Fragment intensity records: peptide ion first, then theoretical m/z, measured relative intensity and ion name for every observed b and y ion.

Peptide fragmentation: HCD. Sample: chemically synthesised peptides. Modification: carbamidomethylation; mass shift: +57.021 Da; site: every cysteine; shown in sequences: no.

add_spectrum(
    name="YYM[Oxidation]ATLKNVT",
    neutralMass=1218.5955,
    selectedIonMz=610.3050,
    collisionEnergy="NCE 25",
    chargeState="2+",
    ions=[(1100.544,35,"b9"),(1056.539,12,"y9"),(1001.476,75,"b8"),(893.476,100,"y8"),(887.433,20,"b7"),(759.338,12,"b6"),(746.441,71,"y7"),(675.404,28,"y6"),(646.254,11,"b5"),(574.356,18,"y5"),(550.776,65,"b9^2"),(545.206,14,"b4"),(528.773,30,"y9^2"),(501.242,48,"b8^2"),(474.169,49,"b3"),(461.272,28,"y4"),(447.242,21,"y8^2"),(444.220,10,"b7^2"),(333.177,5,"y3"),(327.134,54,"b2"),(219.134,17,"y2"),(120.066,55,"y1")]
)

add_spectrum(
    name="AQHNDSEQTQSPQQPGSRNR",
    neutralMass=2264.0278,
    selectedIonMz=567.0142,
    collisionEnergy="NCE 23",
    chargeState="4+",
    ions=[(1011.413,2,"b9"),(910.365,11,"b8"),(782.306,15,"b7"),(742.372,11,"y13^2"),(678.342,57,"y12^2"),(653.264,3,"b6"),(627.819,61,"y11^2"),(613.755,13,"b11^2"),(570.239,9,"b10^2"),(567.275,58,"y15^3"),(563.789,100,"y10^2"),(520.273,73,"y9^2"),(506.210,21,"b9^2"),(495.250,8,"y13^3"),(455.686,24,"b8^2"),(452.564,9,"y12^3"),(418.881,3,"y11^3"),(391.657,9,"b7^2"),(376.195,6,"y10^3"),(347.185,13,"y9^3"),(200.103,3,"b2")]
)

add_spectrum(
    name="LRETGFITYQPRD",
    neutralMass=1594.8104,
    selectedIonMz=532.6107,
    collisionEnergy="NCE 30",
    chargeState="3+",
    ions=[(1081.568,3,"b9"),(918.504,14,"b8"),(892.452,6,"y7"),(817.457,32,"b7"),(779.368,83,"y6"),(704.373,100,"b6"),(678.321,63,"y5"),(557.304,14,"b5"),(541.287,2,"b9^2"),(515.257,45,"y4"),(500.283,1,"b4"),(459.756,14,"b8^2"),(446.730,2,"y7^2"),(409.232,1,"b7^2"),(390.188,2,"y6^2"),(387.199,61,"y3"),(352.690,3,"b6^2"),(339.664,5,"y5^2"),(290.146,2,"y2"),(270.192,1,"b2"),(258.132,2,"y4^2"),(194.103,1,"y3^2"),(134.045,6,"y1")]
)

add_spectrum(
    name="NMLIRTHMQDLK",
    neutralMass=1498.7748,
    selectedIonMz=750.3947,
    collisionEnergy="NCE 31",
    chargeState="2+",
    ions=[(1353.677,5,"b11"),(1254.699,6,"y10"),(1240.593,43,"b10"),(1141.615,8,"y9"),(1125.566,14,"b9"),(1028.531,8,"y8"),(997.507,18,"b8"),(872.429,4,"y7"),(866.466,20,"b7"),(771.382,4,"y6"),(729.408,7,"b6"),(693.373,2,"y11^2"),(677.342,17,"b11^2"),(634.323,11,"y5"),(628.360,11,"b5"),(627.853,5,"y10^2"),(620.800,100,"b10^2"),(571.311,3,"y9^2"),(563.286,10,"b9^2"),(503.282,11,"y4"),(499.257,5,"b8^2"),(472.259,2,"b4"),(433.737,6,"b7^2"),(375.224,15,"y3"),(359.175,15,"b3"),(260.197,45,"y2"),(246.091,24,"b2"),(147.113,22,"y1")]
)

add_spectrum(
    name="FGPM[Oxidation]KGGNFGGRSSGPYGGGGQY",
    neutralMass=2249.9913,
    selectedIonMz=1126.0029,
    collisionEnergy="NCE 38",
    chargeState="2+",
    ions=[(1802.820,17,"y19"),(1674.725,100,"y18"),(1617.704,30,"y17"),(1560.683,22,"y16"),(1446.640,41,"y15"),(1299.571,62,"y14"),(1242.550,32,"y13"),(1185.528,16,"y12"),(1023.958,10,"y21^2"),(901.914,12,"y19^2"),(855.363,28,"y9"),(837.866,12,"y18^2"),(798.342,32,"y8"),(577.280,13,"b5"),(538.226,15,"y6"),(449.185,22,"b4"),(310.140,14,"y2"),(302.150,59,"b3"),(205.097,22,"b2"),(182.081,17,"y1")]
)

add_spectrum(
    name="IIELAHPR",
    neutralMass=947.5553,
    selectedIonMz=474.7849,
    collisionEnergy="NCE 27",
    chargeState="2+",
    ions=[(835.478,14,"y7"),(722.394,100,"y6"),(677.398,2,"b6"),(593.352,27,"y5"),(540.339,2,"b5"),(480.268,22,"y4"),(469.302,2,"b4"),(418.243,20,"y7^2"),(409.231,12,"y3"),(361.701,10,"y6^2"),(356.218,14,"b3"),(297.180,3,"y5^2"),(272.172,14,"y2"),(227.175,24,"b2"),(175.119,3,"y1")]
)

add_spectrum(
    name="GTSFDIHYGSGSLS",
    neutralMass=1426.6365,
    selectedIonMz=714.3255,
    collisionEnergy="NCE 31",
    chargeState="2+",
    ions=[(1322.601,3,"b13"),(1269.575,22,"y12"),(1209.517,86,"b12"),(1182.543,26,"y11"),(1122.485,20,"b11"),(1065.464,13,"b10"),(1035.474,43,"y10"),(978.432,15,"b9"),(921.410,41,"b8"),(920.447,22,"y9"),(807.363,39,"y8"),(758.347,44,"b7"),(670.304,17,"y7"),(635.291,4,"y12^2"),(621.288,16,"b6"),(605.262,6,"b12^2"),(561.746,2,"b11^2"),(508.204,26,"b5"),(507.241,5,"y6"),(393.177,4,"b4"),(363.187,2,"y4"),(306.166,4,"y3"),(246.108,8,"b3"),(219.134,100,"y2"),(159.076,61,"b2"),(110.071,32,"imm H"),(106.050,43,"y1")]
)

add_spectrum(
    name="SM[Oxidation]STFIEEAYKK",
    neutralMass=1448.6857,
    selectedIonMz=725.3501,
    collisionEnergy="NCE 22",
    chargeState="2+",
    ions=[(1303.588,7,"b11"),(1215.626,100,"y10"),(1175.493,7,"b10"),(1128.594,33,"y9"),(1027.546,52,"y8"),(1012.429,7,"b9"),(941.392,6,"b8"),(880.477,57,"y7"),(812.349,10,"b7"),(767.393,55,"y6"),(683.307,13,"b6"),(681.834,20,"y11^2"),(638.351,28,"y5"),(608.316,39,"y10^2"),(570.223,16,"b5"),(564.800,3,"y9^2"),(514.277,3,"y8^2"),(509.308,21,"y4"),(438.271,18,"y3"),(423.154,14,"b4"),(322.107,25,"b3"),(275.208,23,"y2"),(235.075,95,"b2"),(147.113,27,"y1")]
)

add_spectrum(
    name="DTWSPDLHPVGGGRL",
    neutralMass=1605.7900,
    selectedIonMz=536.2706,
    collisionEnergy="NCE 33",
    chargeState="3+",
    ions=[(1117.611,2,"y11"),(1020.559,2,"y10"),(905.532,2,"y9"),(792.448,10,"y8"),(695.865,8,"y13^2"),(655.389,100,"y7"),(602.825,45,"y12^2"),(559.309,67,"y11^2"),(558.336,6,"y6"),(510.783,5,"y10^2"),(490.193,1,"b4"),(459.267,13,"y5"),(453.269,12,"y9^2"),(403.161,3,"b3"),(402.246,2,"y4"),(396.727,18,"y8^2"),(345.224,1,"y3"),(328.198,14,"y7^2"),(288.203,1,"y2"),(217.082,20,"b2"),(132.102,52,"y1")]
)

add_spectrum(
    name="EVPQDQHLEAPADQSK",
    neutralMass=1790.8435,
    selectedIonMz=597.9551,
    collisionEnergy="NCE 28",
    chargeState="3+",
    ions=[(1338.628,1,"y12"),(1095.543,3,"y10"),(958.484,6,"y9"),(845.400,11,"y8"),(782.374,100,"y14^2"),(733.847,7,"y13^2"),(716.357,13,"y7"),(669.818,10,"y12^2"),(645.320,21,"y6"),(612.304,3,"y11^2"),(548.275,5,"y10^2"),(548.267,5,"y5"),(479.746,1,"y9^2"),(477.230,2,"y4"),(362.203,4,"y3"),(358.682,1,"y7^2"),(323.164,7,"y6^2"),(234.145,3,"y2"),(229.118,10,"b2"),(147.113,2,"y1")]
)

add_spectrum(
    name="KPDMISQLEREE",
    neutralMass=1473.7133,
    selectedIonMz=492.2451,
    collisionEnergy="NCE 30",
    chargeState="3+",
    ions=[(913.481,3,"b8"),(890.421,11,"y7"),(803.389,16,"y6"),(800.397,39,"b7"),(675.331,100,"y5"),(672.339,22,"b6"),(664.337,4,"b11^2"),(599.816,5,"b10^2"),(585.307,62,"b5"),(562.247,99,"y4"),(472.222,60,"b4"),(445.714,2,"y7^2"),(433.204,25,"y3"),(402.198,2,"y6^2"),(400.702,2,"b7^2"),(341.182,7,"b3"),(338.169,12,"y5^2"),(336.673,9,"b6^2"),(293.157,2,"b5^2"),(226.155,5,"b2"),(148.060,29,"y1")]
)

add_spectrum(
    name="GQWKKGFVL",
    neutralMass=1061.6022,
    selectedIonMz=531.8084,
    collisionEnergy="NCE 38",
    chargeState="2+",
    ions=[(877.529,28,"y7"),(832.446,25,"b7"),(691.450,38,"y6"),(685.378,16,"b6"),(628.357,7,"b5"),(563.355,48,"y5"),(439.268,7,"y7^2"),(372.167,12,"b3"),(231.170,24,"y2"),(186.087,100,"b2"),(132.102,90,"y1")]
)

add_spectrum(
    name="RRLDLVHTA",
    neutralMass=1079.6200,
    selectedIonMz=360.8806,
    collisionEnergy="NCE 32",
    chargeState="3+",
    ions=[(753.473,13,"b6"),(654.405,9,"b5"),(541.320,7,"b4"),(445.770,24,"b7^2"),(377.240,78,"b6^2"),(328.162,3,"y3"),(327.706,53,"b5^2"),(313.210,2,"b2"),(271.164,100,"b4^2"),(191.103,28,"y2"),(157.108,4,"b2^2")]
)

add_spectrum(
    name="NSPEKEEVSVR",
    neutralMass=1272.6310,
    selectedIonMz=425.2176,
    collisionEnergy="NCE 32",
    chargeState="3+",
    ions=[(975.511,19,"y8"),(846.468,42,"y7"),(814.358,2,"b7"),(718.373,57,"y6"),(685.315,1,"b6"),(589.330,38,"y5"),(580.301,8,"y10^2"),(536.785,56,"y9^2"),(488.259,12,"y8^2"),(460.288,47,"y4"),(428.178,1,"b4"),(423.738,27,"y7^2"),(361.219,100,"y3"),(299.135,1,"b3"),(274.187,11,"y2"),(230.648,3,"y4^2"),(202.082,22,"b2"),(181.113,3,"y3^2"),(175.119,25,"y1")]
)